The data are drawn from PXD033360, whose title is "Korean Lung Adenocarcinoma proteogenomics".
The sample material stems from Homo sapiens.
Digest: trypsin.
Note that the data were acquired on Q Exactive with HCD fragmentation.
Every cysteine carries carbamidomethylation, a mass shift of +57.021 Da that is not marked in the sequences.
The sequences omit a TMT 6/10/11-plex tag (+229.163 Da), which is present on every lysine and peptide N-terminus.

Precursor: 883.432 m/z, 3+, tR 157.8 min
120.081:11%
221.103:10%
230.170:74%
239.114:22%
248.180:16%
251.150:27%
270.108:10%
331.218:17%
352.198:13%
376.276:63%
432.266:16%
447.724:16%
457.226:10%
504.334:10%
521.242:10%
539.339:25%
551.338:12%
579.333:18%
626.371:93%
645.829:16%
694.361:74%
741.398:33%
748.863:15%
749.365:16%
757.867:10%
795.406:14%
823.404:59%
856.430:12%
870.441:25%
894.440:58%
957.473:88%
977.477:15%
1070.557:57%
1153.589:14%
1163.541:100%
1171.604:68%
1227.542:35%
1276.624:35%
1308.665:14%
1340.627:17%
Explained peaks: 120.081 -> imm. F | 221.103 -> int(HT-H2O) | 230.170 -> intact tag | 239.114 -> int(HT) | 251.150 -> int(LH) | 331.218 -> b1 | 352.198 -> int(LHT) | 376.276 -> y1 | 432.266 -> b2 | 539.339 -> y2 | 551.338 -> a3 | 579.333 -> b3 | 626.371 -> y3 | 645.829 -> y9-H2O++ | 694.361 -> b4 | 741.398 -> y4 | 795.406 -> y12-H2O++ | 823.404 -> b5 | 870.441 -> y5 | 894.440 -> b6 | 957.473 -> y6 | 977.477 -> b7-CH4SO | 1070.557 -> y7 | 1153.589 -> y8-H2O | 1163.541 -> b9-CH4SO | 1171.604 -> y8 | 1227.542 -> b9 | 1276.624 -> b10-CH4SO | 1308.665 -> y9 | 1340.627 -> b10
Candidate sequences:
  TTFDEAM[+15.9949]ADLHTLSEDSYK (confidence 0.99)
Modified residues: oxidation on M7
Formula: C109[13C]8H180N24[15N]2O41S
Backbone bonds with an ion: 16 of 18
Species: Homo sapiens
Measured neutral mass: 2647.274 Da
Order not shown by the fragments: M7-D9